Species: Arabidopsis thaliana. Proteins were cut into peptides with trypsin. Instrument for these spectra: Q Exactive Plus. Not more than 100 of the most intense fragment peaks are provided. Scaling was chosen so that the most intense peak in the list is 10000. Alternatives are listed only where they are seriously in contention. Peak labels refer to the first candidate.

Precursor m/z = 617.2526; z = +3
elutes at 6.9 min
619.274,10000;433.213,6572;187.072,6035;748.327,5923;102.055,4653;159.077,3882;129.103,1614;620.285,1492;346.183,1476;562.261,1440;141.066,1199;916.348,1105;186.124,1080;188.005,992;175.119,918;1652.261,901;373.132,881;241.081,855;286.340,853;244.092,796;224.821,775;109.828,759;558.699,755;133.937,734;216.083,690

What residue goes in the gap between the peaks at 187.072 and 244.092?
Subtraction gives 57.020, which matches the residue mass of glycine (G) (57.021).

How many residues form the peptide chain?
18 residues in total.

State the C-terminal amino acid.
Arginine, written R.

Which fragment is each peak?
- 175.119: y1+
- 346.183: y3+
- 433.213: y4+
- 562.261: y5+
- 619.274: y6+
- 748.327: y7+
- 187.072: b2+
- 244.092: b3+
- 916.348: b9+
- 159.077: a2+
- 186.124: internal GK
- 373.132: internal NEE
- 102.055: immonium E

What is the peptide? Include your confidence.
{"GEGKNEEDGGEEGESGNR": "99%"}

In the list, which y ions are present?
y1, y3, y4, y5, y6 and y7.

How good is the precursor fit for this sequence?
Computed m/z 617.2525, giving +0.1 ppm error.